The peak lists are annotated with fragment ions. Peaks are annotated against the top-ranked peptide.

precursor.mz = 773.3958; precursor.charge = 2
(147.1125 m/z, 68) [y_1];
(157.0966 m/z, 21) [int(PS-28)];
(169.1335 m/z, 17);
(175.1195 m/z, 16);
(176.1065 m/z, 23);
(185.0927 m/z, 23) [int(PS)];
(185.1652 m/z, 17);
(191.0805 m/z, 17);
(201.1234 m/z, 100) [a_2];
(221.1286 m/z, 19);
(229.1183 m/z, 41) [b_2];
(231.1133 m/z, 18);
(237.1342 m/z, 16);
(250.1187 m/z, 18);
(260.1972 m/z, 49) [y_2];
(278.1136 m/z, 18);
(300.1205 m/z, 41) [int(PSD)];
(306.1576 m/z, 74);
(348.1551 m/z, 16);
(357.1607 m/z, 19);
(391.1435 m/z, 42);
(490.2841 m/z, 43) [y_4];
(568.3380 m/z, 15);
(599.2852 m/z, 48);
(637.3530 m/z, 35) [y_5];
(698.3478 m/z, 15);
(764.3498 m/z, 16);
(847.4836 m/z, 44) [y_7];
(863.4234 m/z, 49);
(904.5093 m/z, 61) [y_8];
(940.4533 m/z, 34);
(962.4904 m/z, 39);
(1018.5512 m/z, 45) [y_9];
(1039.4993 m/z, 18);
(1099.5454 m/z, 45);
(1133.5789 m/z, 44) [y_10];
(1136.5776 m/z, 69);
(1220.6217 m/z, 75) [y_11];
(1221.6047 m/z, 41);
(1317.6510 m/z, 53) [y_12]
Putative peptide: VEPSDNGPLFTELK (0.99)
PTMs: none | Formula: C69H108N16O24 | Explained intensity: 51% | Bonds covered: 10 of 13 | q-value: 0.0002 | From protein: Serine/threonine-protein kinase VRK1 (VRK1, Q99986) | Residues: 72-85 | Protein's organism: Homo sapiens | Neutral mass: 1544.777 Da | Order not shown by the fragments: V1-E2, P8-L9, T11-E12

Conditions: Sample from Homo sapiens. Tryptic digests of meningeal cells; about 3 µg peptides on an Ultimate 3000 RSLCnano with in-house C18 column and 140 min gradient, coupled to a Q Exactive HF; data-dependent top-16 acquisition, positive mode, HCD. Protein cleavage by trypsin. MS/MS acquired on Q Exactive HF.